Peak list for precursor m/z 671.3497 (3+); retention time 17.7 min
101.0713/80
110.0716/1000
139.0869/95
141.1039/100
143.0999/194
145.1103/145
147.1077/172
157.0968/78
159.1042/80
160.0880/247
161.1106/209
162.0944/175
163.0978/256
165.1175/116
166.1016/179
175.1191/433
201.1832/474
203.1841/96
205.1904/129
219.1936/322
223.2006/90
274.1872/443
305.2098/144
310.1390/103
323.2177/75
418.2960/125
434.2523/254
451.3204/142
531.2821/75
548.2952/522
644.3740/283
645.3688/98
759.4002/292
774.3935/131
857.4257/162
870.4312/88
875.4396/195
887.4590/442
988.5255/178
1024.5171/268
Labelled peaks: 175.1191 -> y1; 274.1872 -> y2; 644.3740 -> y5; 759.4002 -> y6; 887.4590 -> y7; 1024.5171 -> y8; 434.2523 -> b1; 548.2952 -> b2; 774.3935 -> b4; 875.4396 -> b5; 988.5255 -> b6; 870.4312 -> y7-NH3; 857.4257 -> b5-H2O; 101.0713 -> Imm-Q; 110.0716 -> Imm-H
Top hit: (itraq8)-ENPETLHQDIQEVR, probability 99%
Modified residues: an iTRAQ 8-plex tag on the N-terminus | Formula: C78[13C]7H138N25[15N]O30 | Calculated mass: 2011.0277 Da | Mass error: -0.2 ppm | Explained intensity: 55% | Bond coverage: 10 of 13 | Taxon: Acanthochromis polyacanthus | Precursor neutral mass: 2011.027 Da

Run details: This one is from Acanthochromis polyacanthus. Conditions of this sample: material: whole brain; time: juvenile, 5 weeks old; extract: protein, tryptic peptides, SCX fractionated; mixed channels: control and elevated CO2 (short-term, long-term, inter-generational) for sensitive and tolerant parental phenotypes. The peptides come from proteins digested with trypsin. The instrument was Q Exactive HF.